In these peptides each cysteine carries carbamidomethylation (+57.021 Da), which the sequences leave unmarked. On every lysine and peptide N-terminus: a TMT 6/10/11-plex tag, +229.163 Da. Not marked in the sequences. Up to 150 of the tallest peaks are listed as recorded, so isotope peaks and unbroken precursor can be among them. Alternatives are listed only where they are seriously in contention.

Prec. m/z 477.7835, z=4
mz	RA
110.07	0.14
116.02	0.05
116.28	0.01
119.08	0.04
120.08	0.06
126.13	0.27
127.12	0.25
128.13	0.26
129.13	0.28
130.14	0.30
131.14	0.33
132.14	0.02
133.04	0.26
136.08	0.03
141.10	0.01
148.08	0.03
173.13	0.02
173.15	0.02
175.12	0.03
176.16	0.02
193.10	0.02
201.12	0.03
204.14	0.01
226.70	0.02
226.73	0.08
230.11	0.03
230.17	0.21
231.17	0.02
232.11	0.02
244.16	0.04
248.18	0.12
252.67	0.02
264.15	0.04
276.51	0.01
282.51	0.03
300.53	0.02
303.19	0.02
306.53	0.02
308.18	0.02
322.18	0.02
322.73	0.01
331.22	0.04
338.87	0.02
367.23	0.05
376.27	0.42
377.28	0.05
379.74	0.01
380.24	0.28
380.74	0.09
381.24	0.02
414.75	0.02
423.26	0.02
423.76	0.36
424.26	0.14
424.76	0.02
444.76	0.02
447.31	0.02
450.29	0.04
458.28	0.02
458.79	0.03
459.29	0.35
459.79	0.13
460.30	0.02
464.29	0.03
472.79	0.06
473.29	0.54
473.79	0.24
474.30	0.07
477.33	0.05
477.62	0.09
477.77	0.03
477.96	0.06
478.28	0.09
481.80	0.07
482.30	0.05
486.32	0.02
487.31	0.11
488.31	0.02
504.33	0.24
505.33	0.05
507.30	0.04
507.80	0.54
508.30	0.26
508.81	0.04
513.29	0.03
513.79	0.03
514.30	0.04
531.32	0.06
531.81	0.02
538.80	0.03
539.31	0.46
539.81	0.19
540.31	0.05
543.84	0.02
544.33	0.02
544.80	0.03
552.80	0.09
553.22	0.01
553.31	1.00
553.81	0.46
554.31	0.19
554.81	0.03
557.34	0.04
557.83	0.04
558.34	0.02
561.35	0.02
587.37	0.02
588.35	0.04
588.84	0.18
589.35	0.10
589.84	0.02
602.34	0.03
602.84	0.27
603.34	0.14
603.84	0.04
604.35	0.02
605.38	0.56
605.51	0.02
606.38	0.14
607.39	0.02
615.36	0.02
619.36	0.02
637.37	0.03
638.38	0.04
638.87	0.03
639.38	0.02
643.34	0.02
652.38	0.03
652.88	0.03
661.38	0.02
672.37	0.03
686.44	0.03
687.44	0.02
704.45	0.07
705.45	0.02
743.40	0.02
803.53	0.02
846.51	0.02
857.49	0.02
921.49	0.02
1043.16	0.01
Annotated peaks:
| m/z | ion |
|---|---|
| 376.27 | y1 +K |
| 504.33 | y2 +Q |
| 252.67 | y2 2+ |
| 605.38 | y3 +T |
| 303.19 | y3 2+ |
| 704.45 | y4 +V |
| 531.81 | y7 2+ +VCV |
| 322.73 | b2 2+ +GK |
| 380.24 | b3 2+ +D |
| 846.51 | b4 +S |
| 423.76 | b4 2+ |
| 473.29 | b5 2+ +V |
| 553.31 | b6 2+ +C |
| 602.84 | b7 2+ +V |
| 652.38 | b8 2+ +V |
| 486.32 | y2-H2O |
| 487.31 | y2-NH3 |
| 244.16 | y2-NH3 2+ |
| 587.37 | y3-H2O |
| 588.35 | y3-NH3 |
| 686.44 | y4-H2O |
| 414.75 | b4-H2O 2+ |
| 464.29 | b5-H2O 2+ |
| 544.80 | b6-NH3 2+ |
| 173.13 | internal VT-CO |
| 201.12 | internal VT |
| 230.11 | internal TQ |
| 133.04 | Imm-C(cam) |
| 230.17 | intact tag |
| 126.13 | reporter |
| 127.12 | reporter |
| 128.13 | reporter |
| 129.13 | reporter |
| 130.14 | reporter |
| 131.14 | reporter |
| 132.14 | reporter isotope |
| 231.17 | intact tag isotope |
| 377.28 | y1 isotope |
| 380.74 | b3 2+ isotope |
| 381.24 | b3 2+ 2nd isotope |
| 424.26 | b4 2+ isotope |
| 424.76 | b4 2+ 2nd isotope |
| 473.79 | b5 2+ isotope |
| 474.30 | b5 2+ 2nd isotope |
| 488.31 | y2-NH3 isotope |
| 505.33 | y2 isotope |
| 553.81 | b6 2+ isotope |
| 554.31 | b6 2+ 2nd isotope |
| 554.81 | b6 2+ 3rd isotope |
| 603.34 | b7 2+ isotope |
| 603.84 | b7 2+ 2nd isotope |
| 604.35 | b7 2+ 3rd isotope |
| 606.38 | y3 isotope |
| 607.39 | y3 2nd isotope |
| 652.88 | b8 2+ isotope |
| 687.44 | y4-H2O isotope |
| 705.45 | y4 isotope |
Best candidate: GKDSVCVVTQK
Confidence in the match: 99%
Alternative assignments: none close
PTMs: only the fixed ones | Chemical formula: C74[13C]12H149N18[15N]3O24S | Precursor error: -3.6 ppm | Share of listed intensity explained: 63% | Bond coverage: 9 of 10 | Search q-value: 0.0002 | Measured neutral mass: 1907.105 Da | Residues the ladder does not order: G1-K2

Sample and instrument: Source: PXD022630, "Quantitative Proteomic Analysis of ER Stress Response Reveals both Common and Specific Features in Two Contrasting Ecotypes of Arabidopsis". Sampled organism(s): Arabidopsis thaliana. The sample: material: whole seedlings. Proteins were cut into peptides with trypsin. The mass spectrometer used was Q Exactive, with HCD as the fragmentation method.